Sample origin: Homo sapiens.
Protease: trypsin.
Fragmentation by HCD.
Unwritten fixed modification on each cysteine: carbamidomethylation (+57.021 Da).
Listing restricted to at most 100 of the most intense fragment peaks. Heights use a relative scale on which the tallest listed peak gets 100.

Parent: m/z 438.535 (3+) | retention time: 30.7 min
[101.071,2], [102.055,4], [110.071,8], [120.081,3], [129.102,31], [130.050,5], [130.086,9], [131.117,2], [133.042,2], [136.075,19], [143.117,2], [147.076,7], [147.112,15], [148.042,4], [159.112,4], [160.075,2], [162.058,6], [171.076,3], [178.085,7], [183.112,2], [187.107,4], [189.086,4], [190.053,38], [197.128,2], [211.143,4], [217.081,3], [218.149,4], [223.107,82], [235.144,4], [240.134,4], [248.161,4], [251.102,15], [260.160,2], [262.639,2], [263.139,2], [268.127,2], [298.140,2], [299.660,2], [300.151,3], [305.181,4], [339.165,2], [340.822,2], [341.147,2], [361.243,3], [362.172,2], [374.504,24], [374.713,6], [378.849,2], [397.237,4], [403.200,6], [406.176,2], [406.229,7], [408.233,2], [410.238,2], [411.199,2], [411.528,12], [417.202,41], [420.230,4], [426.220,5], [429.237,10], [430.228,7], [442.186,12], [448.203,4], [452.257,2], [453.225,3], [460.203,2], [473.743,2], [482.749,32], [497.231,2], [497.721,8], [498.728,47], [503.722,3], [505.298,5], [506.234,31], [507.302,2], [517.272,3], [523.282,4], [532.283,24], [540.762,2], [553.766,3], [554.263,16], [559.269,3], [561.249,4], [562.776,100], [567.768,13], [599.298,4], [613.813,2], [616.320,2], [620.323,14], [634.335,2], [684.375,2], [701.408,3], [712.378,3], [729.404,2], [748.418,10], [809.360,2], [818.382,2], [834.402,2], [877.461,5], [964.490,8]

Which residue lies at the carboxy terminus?
K, that is, lysine.

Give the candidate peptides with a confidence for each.
- (+42.01)-M(+15.99)LCCMRRTK: 95%

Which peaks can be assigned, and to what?
129.102,y1-H2O
130.086,y1-NH3
133.042,imm. C(cam)
147.112,y1
162.058,a1
190.053,b1
248.161,y2
417.202,parent-CH4SO³⁺
426.220,y6²⁺
497.231,y7-H2O²⁺
497.721,y7-NH3²⁺
506.234,y7²⁺
553.766,y8-H2O²⁺
554.263,y8-NH3²⁺
562.776,y8²⁺
834.402,y6-NH3
Likely interfering peptide: SYVSEKDVTSAK (3+, m/z 438.56): y2 218.149, b2 251.102, y3 305.181, y4 406.229, y5 505.298, y6 620.323, y7 748.418, b7 809.360, y8 877.461, y9 964.490